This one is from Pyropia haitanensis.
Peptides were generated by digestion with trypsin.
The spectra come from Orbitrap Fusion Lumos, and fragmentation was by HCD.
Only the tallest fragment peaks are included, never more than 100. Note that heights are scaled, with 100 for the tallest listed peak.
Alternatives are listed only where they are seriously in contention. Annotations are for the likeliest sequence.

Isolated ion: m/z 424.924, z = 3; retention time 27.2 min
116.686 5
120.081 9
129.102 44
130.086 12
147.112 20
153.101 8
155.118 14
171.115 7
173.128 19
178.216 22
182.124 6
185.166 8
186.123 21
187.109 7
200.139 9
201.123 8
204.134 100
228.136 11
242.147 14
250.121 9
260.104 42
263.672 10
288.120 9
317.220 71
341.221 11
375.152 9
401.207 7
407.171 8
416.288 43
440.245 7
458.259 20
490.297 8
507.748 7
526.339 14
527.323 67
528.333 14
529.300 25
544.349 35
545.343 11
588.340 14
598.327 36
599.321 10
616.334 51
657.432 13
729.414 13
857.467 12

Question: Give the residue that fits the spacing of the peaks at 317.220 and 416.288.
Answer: With a residue mass of 99.068, valine (V) matches the gap of 99.068.

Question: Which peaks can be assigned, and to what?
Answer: 147.112 [y_1 +K], 204.134 [y_2 +G], 317.220 [y_3 +L], 416.288 [y_4 +V], 544.349 [y_5 +Q], 657.432 [y_6 +L], 458.259 [b_4], 529.300 [b_5 +A], 616.334 [b_6 +S], 729.414 [b_7 +L], 857.467 [b_8 +Q], 129.102 [y_1-H2O], 130.086 [y_1-NH3], 186.123 [y_2-H2O], 187.109 [y_2-NH3], 527.323 [y_5-NH3], 440.245 [b_4-H2O], 598.327 [b_6-H2O], 588.340 [a_6], 171.115 [int(LG)], 173.128 [int(LS-CO)], 200.139 [int(QV-CO)], 201.123 [int(LS)], 228.136 [int(QV)], 288.120 [int(SEA)], 341.221 [int(LQV)], 375.152 [int(SEAS)], 401.207 [int(LSEA)]

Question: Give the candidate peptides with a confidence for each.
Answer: KLSEASLQVLGK
Estimated probability: 99%
Other candidates: none